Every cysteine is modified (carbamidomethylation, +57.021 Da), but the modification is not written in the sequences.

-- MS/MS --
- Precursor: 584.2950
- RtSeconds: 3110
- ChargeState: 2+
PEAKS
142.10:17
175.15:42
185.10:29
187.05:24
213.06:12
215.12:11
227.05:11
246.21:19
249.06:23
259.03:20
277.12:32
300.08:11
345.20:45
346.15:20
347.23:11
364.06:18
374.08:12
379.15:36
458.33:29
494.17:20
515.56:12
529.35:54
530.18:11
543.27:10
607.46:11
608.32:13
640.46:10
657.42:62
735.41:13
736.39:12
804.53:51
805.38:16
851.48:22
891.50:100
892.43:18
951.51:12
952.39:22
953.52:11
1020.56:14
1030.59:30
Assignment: M[Oxidation]ESFQALVAR (0.99)
Elemental formula: C50H82N14O16S | Error: +0.0 ppm | Intensity explained: 59% | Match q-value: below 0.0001
What each peak is:
| m/z | ion |
|---|---|
| 891.50 | y8 |
| 657.42 | y6 |
| 529.35 | y5 |
| 804.53 | y7 |
| 345.20 | y3 |
| 175.15 | y1 |
| 277.12 | b2 |
| 458.33 | y4 |
| 249.06 | a2 |
| 259.03 | b2-H2O |
| 494.17 | b4-NH3 |
| 246.21 | y2 |
| 364.06 | b3 |
| 892.43 | y8 iso1 |
| 1020.56 | y9 |
| 530.18 | y5 iso1 |

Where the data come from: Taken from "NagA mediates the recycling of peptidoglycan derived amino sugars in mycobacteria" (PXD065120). Sample organism: Mycolicibacterium smegmatis. Experimental condition: material: whole cells; medium: Middlebrook 7H9; time: mid-exponential phase (OD600 0.8); genotype: nagA deletion mutant. The peptides result from digestion with trypsin. The instrument used was Orbitrap Fusion. Expect fragment mass errors of up to 0.5 m/z.